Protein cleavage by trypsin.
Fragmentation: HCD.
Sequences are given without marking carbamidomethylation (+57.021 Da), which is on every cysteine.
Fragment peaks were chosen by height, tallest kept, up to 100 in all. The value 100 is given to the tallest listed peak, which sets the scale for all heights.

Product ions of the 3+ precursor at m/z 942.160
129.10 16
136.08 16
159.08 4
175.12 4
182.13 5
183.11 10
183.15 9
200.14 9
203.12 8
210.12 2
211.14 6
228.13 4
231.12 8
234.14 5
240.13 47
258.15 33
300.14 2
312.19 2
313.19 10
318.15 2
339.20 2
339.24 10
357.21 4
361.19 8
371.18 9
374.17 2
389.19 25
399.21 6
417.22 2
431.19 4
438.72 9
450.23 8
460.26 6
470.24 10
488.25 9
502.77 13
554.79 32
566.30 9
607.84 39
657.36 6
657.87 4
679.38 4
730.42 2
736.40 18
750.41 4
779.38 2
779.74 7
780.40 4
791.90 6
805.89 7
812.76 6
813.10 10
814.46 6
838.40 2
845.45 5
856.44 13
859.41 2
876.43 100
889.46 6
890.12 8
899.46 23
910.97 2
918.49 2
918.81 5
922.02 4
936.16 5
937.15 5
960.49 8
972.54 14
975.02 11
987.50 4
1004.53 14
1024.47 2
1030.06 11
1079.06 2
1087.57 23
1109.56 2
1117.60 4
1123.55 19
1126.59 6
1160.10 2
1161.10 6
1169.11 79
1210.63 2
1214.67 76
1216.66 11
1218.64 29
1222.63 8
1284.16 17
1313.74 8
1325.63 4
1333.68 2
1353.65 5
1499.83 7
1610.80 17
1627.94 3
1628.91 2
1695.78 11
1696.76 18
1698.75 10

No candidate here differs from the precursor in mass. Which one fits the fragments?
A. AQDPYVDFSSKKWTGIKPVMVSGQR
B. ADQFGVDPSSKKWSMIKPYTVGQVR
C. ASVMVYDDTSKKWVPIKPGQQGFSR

Answer: C
Counting the matched b and y ions gives 1 for A, 2 for B and 31 for C.

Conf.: very strong
Peak assignments: 175.12 is y1; 779.38 is y7; 876.43 is y8; 438.72 is y8++; 1004.53 is y9; 502.77 is y9++; 1117.60 is y10; 1214.67 is y11; 607.84 is y11++; 1313.74 is y12; 657.36 is y12++; 1499.83 is y13; 750.41 is y13++; 814.46 is y14++; 922.02 is y16++; 972.54 is y17++; 1030.06 is y18++; 1087.57 is y19++; 1169.11 is y20++; 1218.64 is y21++; 1284.16 is y22++; 856.44 is y22+++; 1333.68 is y23++; 889.46 is y23+++; 159.08 is b2; 258.15 is b3; 389.19 is b4; 488.25 is b5; 1325.63 is b12; 1610.80 is b14; 805.89 is b14++; 910.97 is b16++; 975.02 is b17++; 859.41 is y8-NH3; 987.50 is y9-NH3; 1079.06 is y19-NH3++; 1160.10 is y20-H2O++; 240.13 is b3-H2O; 371.18 is b4-H2O; 470.24 is b5-H2O; 361.19 is a4; 460.26 is a5; 936.16 is precursor-H2O+++; 183.15 is PI-CO internal; 203.12 is VM-CO internal; 211.14 is PI internal; 231.12 is VM internal; 300.14 is SVM-H2O internal; 318.15 is SVM internal; 339.24 is PIK internal; 417.22 is SVMV internal; 136.08 is imm. Y